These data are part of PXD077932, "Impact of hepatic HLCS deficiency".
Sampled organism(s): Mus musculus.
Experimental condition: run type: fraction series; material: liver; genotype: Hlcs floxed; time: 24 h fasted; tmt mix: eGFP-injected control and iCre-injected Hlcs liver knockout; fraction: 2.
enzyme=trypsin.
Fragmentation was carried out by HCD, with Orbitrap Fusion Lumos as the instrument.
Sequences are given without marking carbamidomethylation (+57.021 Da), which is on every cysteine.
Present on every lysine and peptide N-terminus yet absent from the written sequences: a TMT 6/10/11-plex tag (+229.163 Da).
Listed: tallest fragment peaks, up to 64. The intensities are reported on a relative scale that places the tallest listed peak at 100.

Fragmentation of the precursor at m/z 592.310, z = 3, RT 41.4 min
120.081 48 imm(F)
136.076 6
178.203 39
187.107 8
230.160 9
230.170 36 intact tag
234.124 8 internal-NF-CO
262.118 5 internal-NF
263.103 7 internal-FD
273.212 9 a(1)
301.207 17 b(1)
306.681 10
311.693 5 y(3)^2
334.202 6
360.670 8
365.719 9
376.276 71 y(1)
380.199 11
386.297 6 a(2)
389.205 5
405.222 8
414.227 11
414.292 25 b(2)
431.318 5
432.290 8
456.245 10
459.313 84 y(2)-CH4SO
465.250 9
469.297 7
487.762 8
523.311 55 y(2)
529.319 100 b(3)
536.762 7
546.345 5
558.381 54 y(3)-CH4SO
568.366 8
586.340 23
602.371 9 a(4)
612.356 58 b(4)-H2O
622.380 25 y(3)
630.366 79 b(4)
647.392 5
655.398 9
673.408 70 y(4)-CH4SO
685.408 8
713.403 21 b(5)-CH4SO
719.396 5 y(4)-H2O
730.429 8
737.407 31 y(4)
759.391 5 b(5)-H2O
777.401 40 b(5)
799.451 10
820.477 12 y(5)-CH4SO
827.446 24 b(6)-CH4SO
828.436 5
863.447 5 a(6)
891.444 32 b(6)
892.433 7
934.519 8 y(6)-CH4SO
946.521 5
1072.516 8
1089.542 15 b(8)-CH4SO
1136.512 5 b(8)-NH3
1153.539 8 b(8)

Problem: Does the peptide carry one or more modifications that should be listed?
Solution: Yes: oxidation on M5 and oxidation on M10.

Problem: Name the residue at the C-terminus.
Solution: Lysine, K.

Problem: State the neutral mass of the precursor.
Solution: Applying (m/z − 1.00728) × 3 yields 1773.908 Da.

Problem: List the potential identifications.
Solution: ALDTM[Oxidation]NFDVM[Oxidation]K
Reliability: high
Not ruled out: n/a

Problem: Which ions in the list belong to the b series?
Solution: b1, b2, b3, b4, b5, b6 and b8.